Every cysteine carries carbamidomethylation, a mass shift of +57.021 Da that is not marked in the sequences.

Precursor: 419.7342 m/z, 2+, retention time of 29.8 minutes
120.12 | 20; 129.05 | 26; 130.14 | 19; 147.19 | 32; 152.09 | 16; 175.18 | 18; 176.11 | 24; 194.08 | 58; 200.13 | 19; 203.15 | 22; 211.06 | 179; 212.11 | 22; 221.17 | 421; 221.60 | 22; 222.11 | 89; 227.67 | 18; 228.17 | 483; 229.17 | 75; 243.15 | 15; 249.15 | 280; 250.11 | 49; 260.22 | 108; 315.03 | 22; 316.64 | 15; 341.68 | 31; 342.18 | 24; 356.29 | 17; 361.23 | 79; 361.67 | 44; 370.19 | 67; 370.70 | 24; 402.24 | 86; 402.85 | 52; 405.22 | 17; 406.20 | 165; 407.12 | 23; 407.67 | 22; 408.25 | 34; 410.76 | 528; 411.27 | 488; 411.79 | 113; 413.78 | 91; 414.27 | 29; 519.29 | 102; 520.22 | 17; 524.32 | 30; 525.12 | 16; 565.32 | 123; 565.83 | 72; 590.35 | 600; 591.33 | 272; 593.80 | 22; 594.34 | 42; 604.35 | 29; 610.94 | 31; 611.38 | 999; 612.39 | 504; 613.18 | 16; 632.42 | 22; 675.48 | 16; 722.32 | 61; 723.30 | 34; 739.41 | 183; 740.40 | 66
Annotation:
m/z 147.19: y1 +K
m/z 260.22: y2 +L
m/z 361.23: y3 +T
m/z 524.32: y4 +Y
m/z 611.38: y5 +S
m/z 739.41: y6 +Q
m/z 370.19: y6++
m/z 228.17: b2 +VQ
m/z 129.05: y1-H2O
m/z 594.34: y5-NH3
m/z 722.32: y6-NH3
m/z 211.06: b2-NH3
m/z 410.76: p-H2O++
m/z 612.39: y5 iso1
m/z 723.30: y6-NH3 iso1
m/z 740.40: y6 iso1
Leading candidate: VQSYTLK [99%]
Chemical formula: C38H63N9O12
Monoisotopic mass: 837.4596 Da
Error: -6.9 ppm
Bonds covered: 6 of 6
Source protein: Fibronectin type-III domain-containing protein (AB1Y20_008477, A0AB34ITZ6)
Species: Prymnesium parvum
Residues the ladder does not order: none

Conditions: Sample: Prymnesium parvum. Conditions of this sample: strain: 12B1; material: lyophilized cell pellet; extract: tryptic peptides (urea/SDS lysate). Enzymatic digestion was performed using trypsin. Run on Orbitrap Fusion, fragmented with CID. Fragments were measured at unit resolution, so match them within 0.5 m/z.